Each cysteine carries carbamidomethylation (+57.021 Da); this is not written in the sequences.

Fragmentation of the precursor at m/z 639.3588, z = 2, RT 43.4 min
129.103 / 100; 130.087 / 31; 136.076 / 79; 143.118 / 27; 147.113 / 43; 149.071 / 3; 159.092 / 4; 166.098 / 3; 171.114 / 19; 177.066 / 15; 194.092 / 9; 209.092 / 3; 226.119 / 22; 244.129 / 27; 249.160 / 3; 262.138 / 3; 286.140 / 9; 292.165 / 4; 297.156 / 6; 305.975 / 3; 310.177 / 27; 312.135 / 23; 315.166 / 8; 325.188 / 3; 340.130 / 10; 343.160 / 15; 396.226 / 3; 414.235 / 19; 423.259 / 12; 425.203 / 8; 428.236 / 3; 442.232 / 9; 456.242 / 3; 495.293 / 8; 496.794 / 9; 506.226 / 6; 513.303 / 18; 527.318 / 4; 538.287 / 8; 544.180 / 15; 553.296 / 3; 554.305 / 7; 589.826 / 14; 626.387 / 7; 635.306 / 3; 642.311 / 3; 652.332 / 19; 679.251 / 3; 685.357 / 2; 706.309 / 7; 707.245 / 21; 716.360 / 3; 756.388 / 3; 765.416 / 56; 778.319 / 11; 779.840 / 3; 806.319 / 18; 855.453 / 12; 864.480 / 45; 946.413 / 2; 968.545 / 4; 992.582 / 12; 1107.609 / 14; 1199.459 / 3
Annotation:
147.11,y1 +K
310.18,y2 +Y
423.26,y3 +L
538.29,y4 +D
652.33,y5 +N
765.42,y6 +I
864.48,y7 +V
992.58,y8 +K
496.79,y8++
1107.61,y9 +D
554.31,y9++
589.83,y10++ +A
171.11,b2 +VA
286.14,b3 +D
414.24,b4 +K
513.30,b5 +V
626.39,b6 +I
855.45,b8 +ND
428.24,b8++
968.55,b9 +L
129.10,y1-H2O
130.09,y1-NH3
292.17,y2-H2O
635.31,y5-NH3
396.23,b4-H2O
495.29,b5-H2O
143.12,a2
244.13,internal-DK
315.17,internal-ADK
343.16,internal-IND
442.23,internal-VIND
506.23,internal-NDLY
136.08,Y immonium
Ranked matches:
  VADKVINDLYK - firm, 99%
PTMs: none
Chemical formula: C58H96N14O18
Bonds covered: 10 of 10
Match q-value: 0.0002
Species: Clostridioides difficile
Stretches of unproven order: none

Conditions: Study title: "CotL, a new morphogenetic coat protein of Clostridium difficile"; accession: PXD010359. The sample was obtained from Clostridioides difficile 630. Recorded for this sample: strain: 630; material: spores; extract: total spore proteins, urea 8 M. Enzyme: trypsin. Run on Q Exactive HF, fragmented with HCD.